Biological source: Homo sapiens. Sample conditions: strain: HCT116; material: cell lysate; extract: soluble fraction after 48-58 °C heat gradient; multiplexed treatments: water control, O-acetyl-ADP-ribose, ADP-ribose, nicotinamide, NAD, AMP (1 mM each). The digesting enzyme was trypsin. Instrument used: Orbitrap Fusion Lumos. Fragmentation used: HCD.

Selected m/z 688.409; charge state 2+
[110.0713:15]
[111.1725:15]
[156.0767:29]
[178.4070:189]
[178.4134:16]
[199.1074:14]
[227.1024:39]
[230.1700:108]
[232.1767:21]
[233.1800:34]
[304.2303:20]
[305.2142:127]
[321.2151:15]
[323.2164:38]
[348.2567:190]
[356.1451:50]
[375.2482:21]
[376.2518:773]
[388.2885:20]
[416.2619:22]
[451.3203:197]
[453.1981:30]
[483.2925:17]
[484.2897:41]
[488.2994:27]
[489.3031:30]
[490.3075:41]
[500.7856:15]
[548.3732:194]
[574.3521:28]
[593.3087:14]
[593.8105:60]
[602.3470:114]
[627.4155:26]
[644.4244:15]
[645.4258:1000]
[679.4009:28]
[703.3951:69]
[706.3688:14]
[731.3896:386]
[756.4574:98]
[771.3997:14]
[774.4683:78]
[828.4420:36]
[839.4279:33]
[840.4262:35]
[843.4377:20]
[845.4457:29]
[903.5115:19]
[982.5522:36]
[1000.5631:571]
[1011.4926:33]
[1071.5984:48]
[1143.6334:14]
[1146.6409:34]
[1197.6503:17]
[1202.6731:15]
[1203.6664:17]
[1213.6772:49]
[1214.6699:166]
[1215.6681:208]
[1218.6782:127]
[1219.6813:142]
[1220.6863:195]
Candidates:
1. [+304.2071]-APEEPPK[+304.2071] [high]
Modified residues: a TMTpro tag on the N-terminus and a TMTpro tag on K7 | Calculated monoisotopic mass: 1374.8004 Da | Intensity explained: 67% | Cleavages seen: 6 of 6 | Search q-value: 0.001 | Observed mass: 1374.803 Da
Ion assignments: y1 +K[+304.2071] (451.3203), y2 +P (548.3732), y3 +P (645.4258), y4 +E (774.4683), y5 +E (903.5115), y6 +P (1000.5631), y6^2 (500.7856), b1 +[+304.2071]-A (376.2518), b3 +PE (602.3470), b4 +E (731.3896), b5 +P (828.4420), y3-H2O (627.4155), y4-H2O (756.4574), y6-H2O (982.5522), a1 (348.2567), a3 (574.3521), a4 (703.3951), p-H2O^2 (679.4009), int PE-CO (199.1074), int PE (227.1024), int PEE (356.1451), int PEEP (453.1981), intact tag (305.2142)